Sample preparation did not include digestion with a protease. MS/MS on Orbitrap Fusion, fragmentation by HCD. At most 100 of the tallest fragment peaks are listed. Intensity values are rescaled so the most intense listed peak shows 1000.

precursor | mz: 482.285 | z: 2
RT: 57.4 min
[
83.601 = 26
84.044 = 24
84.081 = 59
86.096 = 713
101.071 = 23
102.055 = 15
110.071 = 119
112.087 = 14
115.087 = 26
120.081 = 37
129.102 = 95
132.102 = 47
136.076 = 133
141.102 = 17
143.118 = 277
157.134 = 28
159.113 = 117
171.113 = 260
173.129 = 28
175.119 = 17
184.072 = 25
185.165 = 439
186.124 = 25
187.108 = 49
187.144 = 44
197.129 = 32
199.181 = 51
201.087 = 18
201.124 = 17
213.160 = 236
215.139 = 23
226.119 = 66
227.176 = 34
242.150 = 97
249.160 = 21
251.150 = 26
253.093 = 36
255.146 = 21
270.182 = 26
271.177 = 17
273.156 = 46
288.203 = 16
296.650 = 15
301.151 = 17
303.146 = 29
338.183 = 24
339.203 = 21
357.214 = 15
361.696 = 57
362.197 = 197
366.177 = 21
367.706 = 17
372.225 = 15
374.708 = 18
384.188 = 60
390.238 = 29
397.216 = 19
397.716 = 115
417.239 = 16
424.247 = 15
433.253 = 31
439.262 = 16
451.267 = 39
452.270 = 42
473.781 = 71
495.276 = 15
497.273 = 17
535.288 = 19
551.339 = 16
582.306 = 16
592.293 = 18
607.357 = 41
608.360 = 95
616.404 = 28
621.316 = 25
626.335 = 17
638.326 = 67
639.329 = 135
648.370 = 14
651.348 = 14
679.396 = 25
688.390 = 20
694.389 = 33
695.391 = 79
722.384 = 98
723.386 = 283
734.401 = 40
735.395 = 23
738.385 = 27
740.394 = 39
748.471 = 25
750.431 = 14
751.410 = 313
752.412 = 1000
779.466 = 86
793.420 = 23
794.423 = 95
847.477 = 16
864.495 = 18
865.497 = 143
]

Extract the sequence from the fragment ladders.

The 2+ precursor at m/z 482.285 corresponds to a neutral mass of 962.555 Da.

y ladder, starting at 19.018 for water plus a proton, read from the C-terminus:
y1 132.102: +113.084 = L/I
y2 288.203: +156.101 = R
y3 451.267: +163.064 = Y
y ion 607.357: +156.090 = possibly R, or G + V (order not shown)
y ion 694.389: +87.032 = S
y ion 751.410: +57.021 = G
y ion 864.495: +113.085 = L/I
The last y ion falls 99.07 short of MH+, which corresponds to V

b ions in order from the N-terminus, measured from a proton (1.007):
b2 213.160: +212.153 = possibly L/I + V (order not shown)
b3 270.182: +57.022 = G
b4 357.214: +87.032 = S

That gives VLGS<156.090>YRL; these steps do not settle the rest. L is written for L/I.

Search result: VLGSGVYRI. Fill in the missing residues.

GV accounts for the 156.090 gap (calc. 156.090).
Whole peptide: calculated 962.555 Da, measured 962.555.

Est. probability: 0.99
Explained peaks: 86.096 is L/I immonium, 185.165 is a2, 751.410 is y7, 213.160 is b2, 136.076 is Y immonium, 132.102 is y1, 607.357 is y5, 451.267 is y3, 694.389 is y6, 433.253 is y3-18, 270.182 is b3, 339.203 is b4-18, 864.495 is y8, 301.151 is internal-GSGV, 271.177 is y2-17, 288.203 is y2, 357.214 is b4, 112.087 is R-17 immonium
Likely also present: GLAPQIHDL (2+), giving 171.113 is b2, 242.150 is b3, 384.188 is y3, 497.273 is y4, 722.384 is y6, 793.420 is y7